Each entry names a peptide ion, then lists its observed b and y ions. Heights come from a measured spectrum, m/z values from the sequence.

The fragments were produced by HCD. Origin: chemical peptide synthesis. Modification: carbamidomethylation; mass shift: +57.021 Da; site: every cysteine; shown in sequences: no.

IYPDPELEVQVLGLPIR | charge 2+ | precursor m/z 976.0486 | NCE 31
175.119 <16.6> <y(1)>
277.155 <43.2> <b(2)>
288.203 <2.2> <y(2)>
385.256 <100.0> <y(3)>
489.234 <2.9> <b(4)>
498.340 <20.5> <y(4)>
555.361 <92.2> <y(5)>
618.887 <1.4> <y(11)++>
668.445 <75.9> <y(6)>
715.330 <3.4> <b(6)>
731.935 <87.1> <y(13)++>
767.514 <52.9> <y(7)>
789.448 <2.0> <y(14)++>
828.414 <1.0> <b(7)>
837.975 <32.1> <y(15)++>
895.572 <96.1> <y(8)>
919.507 <22.6> <y(16)++>
957.456 <1.1> <b(8)>
994.641 <78.3> <y(9)>
1056.525 <1.9> <b(9)>
1123.683 <82.4> <y(10)>
1236.767 <49.1> <y(11)>
1283.652 <1.1> <b(11)>
1365.810 <13.7> <y(12)>
1462.863 <90.6> <y(13)>
1577.890 <14.0> <y(14)>
1674.943 <31.9> <y(15)>

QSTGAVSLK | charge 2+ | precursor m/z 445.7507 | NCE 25
147.113 <33.6> <y(1)>
216.098 <19.6> <b(2)>
260.197 <16.4> <y(2)>
287.682 <1.4> <y(6)++>
317.146 <2.5> <b(3)>
338.205 <42.0> <y(7)++>
347.229 <85.9> <y(3)>
374.167 <0.6> <b(4)>
381.721 <2.8> <y(8)++>
445.204 <0.5> <b(5)>
446.297 <82.1> <y(4)>
517.334 <42.8> <y(5)>
574.356 <100.0> <y(6)>
631.305 <0.4> <b(7)>
675.404 <64.7> <y(7)>
762.436 <26.0> <y(8)>

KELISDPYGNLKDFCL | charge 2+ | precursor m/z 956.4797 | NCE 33
132.102 <1.4> <y(1)>
258.145 <39.3> <b(2)>
292.133 <53.5> <y(2)>
371.229 <69.5> <b(3)>
439.201 <8.1> <y(3)>
484.313 <43.8> <b(4)>
554.228 <2.5> <y(4)>
571.345 <14.1> <b(5)>
613.797 <5.7> <y(10)++>
682.323 <53.7> <y(5)>
686.372 <100.0> <b(6)>
737.383 <26.2> <b(13)++>
771.369 <9.2> <y(13)++>
783.425 <3.8> <b(7)>
795.407 <17.7> <y(6)>
810.917 <11.0> <b(14)++>
890.932 <8.5> <b(15)++>
909.450 <7.5> <y(7)>
946.488 <10.0> <b(8)>
966.471 <24.8> <y(8)>
1003.509 <5.7> <b(9)>
1117.552 <13.0> <b(10)>
1129.535 <5.1> <y(9)>
1226.587 <76.0> <y(10)>
1230.636 <13.5> <b(11)>
1341.614 <5.2> <y(11)>
1358.731 <3.7> <b(12)>
1428.646 <11.8> <y(12)>
1473.758 <2.8> <b(13)>

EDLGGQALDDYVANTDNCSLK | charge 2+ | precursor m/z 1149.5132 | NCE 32
147.113 <6.9> <y(1)>
245.077 <19.4> <b(2)>
260.197 <6.2> <y(2)>
347.229 <11.8> <y(3)>
358.161 <5.3> <b(3)>
415.182 <5.2> <b(4)>
472.204 <5.5> <b(5)>
507.260 <15.4> <y(4)>
600.262 <13.0> <b(6)>
621.302 <37.7> <y(5)>
671.299 <18.9> <b(7)>
736.329 <20.1> <y(6)>
784.384 <6.4> <b(8)>
837.377 <30.0> <y(7)>
899.411 <3.1> <b(9)>
913.915 <2.1> <y(16)++>
951.420 <47.4> <y(8)>
1014.437 <4.4> <b(10)>
1022.457 <100.0> <y(9)>
1121.526 <43.8> <y(10)>
1177.501 <2.3> <b(11)>
1276.569 <1.8> <b(12)>
1284.589 <27.9> <y(11)>
1399.616 <23.6> <y(12)>
1514.643 <39.4> <y(13)>
1627.727 <25.9> <y(14)>
1698.764 <21.1> <y(15)>

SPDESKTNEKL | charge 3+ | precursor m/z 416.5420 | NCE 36
132.102 <100.0> <y(1)>
185.092 <83.7> <b(2)>
260.197 <63.3> <y(2)>
389.239 <20.9> <y(3)>
429.162 <26.1> <b(4)>
503.282 <21.3> <y(4)>
532.267 <27.2> <y(9)++>
604.330 <48.2> <y(5)>
819.457 <40.9> <y(7)>

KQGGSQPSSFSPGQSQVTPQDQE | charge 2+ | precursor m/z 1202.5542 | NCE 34
257.161 <2.3> <b(2)>
276.119 <3.7> <y(2)>
314.182 <1.0> <b(3)>
371.204 <0.8> <b(4)>
391.146 <6.0> <y(3)>
458.236 <1.7> <b(5)>
519.205 <6.1> <y(4)>
586.294 <17.8> <b(6)>
616.257 <100.0> <y(5)>
683.347 <1.5> <b(7)>
687.326 <0.7> <b(14)++>
717.305 <22.3> <y(6)>
770.379 <4.3> <b(8)>
794.871 <0.6> <b(16)++>
816.373 <0.9> <y(7)>
844.405 <0.8> <b(17)++>
857.411 <3.8> <b(9)>
1004.480 <7.3> <b(10)>
1091.512 <15.4> <b(11)>
1159.523 <0.8> <y(10)>
1245.586 <1.6> <b(13)>
1313.597 <2.5> <y(12)>
1373.644 <1.6> <b(14)>

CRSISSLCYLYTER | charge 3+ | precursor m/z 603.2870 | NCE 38
175.119 <39.7> <y(1)>
302.647 <1.1> <b(5)++>
304.162 <8.9> <y(2)>
317.139 <4.3> <b(2)>
346.163 <1.1> <b(6)++>
402.705 <1.4> <b(7)++>
404.171 <6.4> <b(3)>
405.209 <29.8> <y(3)>
517.255 <10.3> <b(4)>
568.273 <100.0> <y(4)>
604.287 <14.0> <b(5)>
646.303 <1.7> <y(10)++>
681.357 <71.5> <y(5)>
691.319 <66.5> <b(6)>
804.403 <42.7> <b(7)>
844.420 <68.0> <y(6)>
964.434 <25.8> <b(8)>
1004.451 <34.6> <y(7)>
1127.497 <8.0> <b(9)>

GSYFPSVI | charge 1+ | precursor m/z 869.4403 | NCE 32
132.102 <2.1> <y(1)>
231.170 <31.3> <y(2)>
308.124 <32.3> <b(3)>
318.202 <10.5> <y(3)>
415.255 <100.0> <y(4)>
455.193 <6.8> <b(4)>
562.324 <13.1> <y(5)>

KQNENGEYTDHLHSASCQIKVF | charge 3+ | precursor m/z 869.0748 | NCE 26
393.250 <21.3> <y(3)>
645.337 <13.6> <y(11)++>
658.779 <25.3> <b(11)++>
715.321 <14.5> <b(12)++>
783.850 <13.4> <b(13)++>
986.416 <13.3> <b(17)++>
1050.445 <43.8> <b(18)++>
1106.987 <100.0> <b(19)++>
1179.491 <14.5> <b(10)>
1239.061 <10.2> <y(21)++>

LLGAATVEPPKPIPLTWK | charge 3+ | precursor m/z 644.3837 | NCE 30
147.113 <11.2> <y(1)>
227.175 <39.6> <b(2)>
284.197 <13.0> <b(3)>
333.192 <12.4> <y(2)>
355.234 <2.0> <b(4)>
434.240 <7.6> <y(3)>
540.334 <1.5> <y(9)++>
588.861 <39.3> <y(10)++>
644.377 <74.4> <y(5)>
644.387 <74.4> <b(13)++>
653.382 <5.2> <y(11)++>
702.916 <6.8> <y(12)++>
753.440 <15.3> <y(13)++>
788.958 <20.5> <y(14)++>
824.477 <8.6> <y(15)++>
852.988 <100.0> <y(16)++>
854.513 <17.6> <y(7)>
909.530 <13.7> <y(17)++>
1079.661 <4.3> <y(9)>
1176.714 <30.4> <y(10)>
1305.757 <6.0> <y(11)>
1404.825 <1.8> <y(12)>

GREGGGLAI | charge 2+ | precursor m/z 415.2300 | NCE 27
132.102 <60.1> <y(1)>
203.139 <34.4> <y(2)>
214.130 <2.0> <b(2)>
257.622 <0.3> <b(6)++>
314.164 <2.7> <b(7)++>
316.223 <0.2> <y(3)>
343.172 <0.9> <b(3)>
349.683 <1.3> <b(8)++>
400.194 <0.6> <b(4)>
457.215 <1.4> <b(5)>
514.237 <21.4> <b(6)>
627.321 <94.0> <b(7)>
698.358 <100.0> <b(8)>

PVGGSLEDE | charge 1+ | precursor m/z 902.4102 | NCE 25
148.060 <1.4> <y(1)>
197.128 <9.1> <b(2)>
254.150 <8.8> <b(3)>
263.087 <3.8> <y(2)>
311.171 <21.4> <b(4)>
392.130 <13.8> <y(3)>
398.203 <42.9> <b(5)>
505.214 <8.1> <y(4)>
511.287 <44.4> <b(6)>
592.246 <7.1> <y(5)>
640.330 <98.7> <b(7)>
649.268 <9.4> <y(6)>
706.289 <70.1> <y(7)>
755.357 <100.0> <b(8)>
805.357 <15.9> <y(8)>